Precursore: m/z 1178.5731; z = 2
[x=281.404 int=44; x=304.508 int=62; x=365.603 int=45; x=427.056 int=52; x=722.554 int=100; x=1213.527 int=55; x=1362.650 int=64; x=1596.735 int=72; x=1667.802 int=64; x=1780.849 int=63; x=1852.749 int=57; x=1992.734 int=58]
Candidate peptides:
- FLSEVFAQLTDEATDDDKRR (toss-up, 60%)
Precursor neutral mass: 2355.132 Da
Peak annotations:
[x=281.404 int=44 ann=none; x=304.508 int=62 ann=none; x=365.603 int=45 ann=none; x=427.056 int=52 ann=none; x=722.554 int=100 ann=none; x=1213.527 int=55 ann=none; x=1362.650 int=64 ann=b12-H2O; x=1596.735 int=72 ann=none; x=1667.802 int=64 ann=b15; x=1780.849 int=63 ann=y15; x=1852.749 int=57 ann=none; x=1992.734 int=58 ann=none]

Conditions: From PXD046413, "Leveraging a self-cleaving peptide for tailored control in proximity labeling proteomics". The biological source of the sample is Homo sapiens. Experimental condition: material: cells; extract: streptavidin pull-down of biotinylated proteins. Digestion of the proteins employed trypsin. Instrument used: Q Exactive HF. Fragment m/z values are singly charged equivalents where a charge could be assigned, and as recorded otherwise.